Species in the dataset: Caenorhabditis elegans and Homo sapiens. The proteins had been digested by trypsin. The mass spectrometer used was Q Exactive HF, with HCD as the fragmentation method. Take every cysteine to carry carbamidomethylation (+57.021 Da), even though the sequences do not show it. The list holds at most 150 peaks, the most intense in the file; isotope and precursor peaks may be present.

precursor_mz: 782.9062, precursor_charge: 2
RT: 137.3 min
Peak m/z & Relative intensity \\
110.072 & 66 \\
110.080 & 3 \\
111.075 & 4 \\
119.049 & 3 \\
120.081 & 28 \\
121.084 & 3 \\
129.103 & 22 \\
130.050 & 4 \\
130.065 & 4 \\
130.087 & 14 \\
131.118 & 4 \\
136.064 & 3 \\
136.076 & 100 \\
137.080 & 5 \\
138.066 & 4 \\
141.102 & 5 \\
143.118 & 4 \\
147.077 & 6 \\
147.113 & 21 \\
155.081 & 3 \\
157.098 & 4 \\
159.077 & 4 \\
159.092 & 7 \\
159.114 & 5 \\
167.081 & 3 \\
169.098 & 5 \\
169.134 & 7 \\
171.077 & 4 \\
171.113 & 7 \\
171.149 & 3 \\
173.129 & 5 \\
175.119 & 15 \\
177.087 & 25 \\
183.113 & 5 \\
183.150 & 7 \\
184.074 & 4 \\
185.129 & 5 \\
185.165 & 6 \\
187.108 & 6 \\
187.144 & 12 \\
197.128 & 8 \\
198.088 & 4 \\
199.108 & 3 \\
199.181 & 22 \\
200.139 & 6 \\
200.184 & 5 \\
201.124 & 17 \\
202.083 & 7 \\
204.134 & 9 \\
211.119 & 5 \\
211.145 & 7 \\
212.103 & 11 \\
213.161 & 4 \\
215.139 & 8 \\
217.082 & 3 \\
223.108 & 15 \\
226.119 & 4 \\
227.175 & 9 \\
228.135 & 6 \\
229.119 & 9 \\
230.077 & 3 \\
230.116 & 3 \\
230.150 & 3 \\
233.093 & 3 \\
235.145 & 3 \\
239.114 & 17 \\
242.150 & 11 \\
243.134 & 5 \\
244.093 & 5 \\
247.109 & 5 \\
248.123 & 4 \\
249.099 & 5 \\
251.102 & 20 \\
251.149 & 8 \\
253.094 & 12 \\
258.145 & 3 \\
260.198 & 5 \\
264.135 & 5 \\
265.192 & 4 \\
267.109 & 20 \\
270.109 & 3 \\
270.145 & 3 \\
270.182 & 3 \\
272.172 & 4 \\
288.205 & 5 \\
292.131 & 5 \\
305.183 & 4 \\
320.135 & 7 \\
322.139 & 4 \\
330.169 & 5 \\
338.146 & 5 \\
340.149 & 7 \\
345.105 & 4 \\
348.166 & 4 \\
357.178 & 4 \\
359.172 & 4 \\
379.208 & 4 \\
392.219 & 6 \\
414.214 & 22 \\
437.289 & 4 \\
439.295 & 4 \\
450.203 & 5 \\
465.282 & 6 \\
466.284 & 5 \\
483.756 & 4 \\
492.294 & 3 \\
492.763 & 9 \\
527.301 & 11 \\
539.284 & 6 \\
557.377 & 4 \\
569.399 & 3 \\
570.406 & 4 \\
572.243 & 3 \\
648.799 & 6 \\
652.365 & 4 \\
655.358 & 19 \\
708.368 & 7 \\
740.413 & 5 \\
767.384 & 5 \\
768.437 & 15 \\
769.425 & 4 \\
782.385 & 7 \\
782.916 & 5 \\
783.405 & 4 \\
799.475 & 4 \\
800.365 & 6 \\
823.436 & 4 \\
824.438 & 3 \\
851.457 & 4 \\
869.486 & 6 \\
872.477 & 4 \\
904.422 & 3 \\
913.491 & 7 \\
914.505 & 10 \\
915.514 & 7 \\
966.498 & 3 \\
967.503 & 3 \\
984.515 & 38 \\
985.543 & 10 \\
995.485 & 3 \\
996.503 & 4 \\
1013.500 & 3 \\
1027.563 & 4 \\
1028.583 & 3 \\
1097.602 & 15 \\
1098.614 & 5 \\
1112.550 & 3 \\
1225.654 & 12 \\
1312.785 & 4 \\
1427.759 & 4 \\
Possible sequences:
1. HEAYAIDILFSTGK | 99%
PTMs: none
Chemical formula: C72H109N17O22
Calculated monoisotopic mass: 1563.7933 Da
Precursor error: +2.9 ppm
Explained intensity: 31%
Backbone bonds with an ion: 11 of 13
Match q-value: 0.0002
Protein: Peptidase M24 domain-containing protein (CELE_W08E12.7, Q9N5B3)
Position in protein: 232-245
Organism: Caenorhabditis elegans
Assignments:
110.072 imm(H)
111.075 imm(H) iso1
120.081 imm(F)
121.084 imm(F) iso1
129.103 y1-H2O
130.087 y1-NH3
136.076 imm(Y)
137.080 imm(Y) iso1
147.113 y1
187.108 y2-NH3
204.134 y2
239.114 a2
249.099 b2-H2O
267.109 b2
305.183 y3
320.135 b3-H2O
338.146 b3
392.219 y4
539.284 y5
572.243 b5
652.365 y6
800.365 b7
1427.759 y13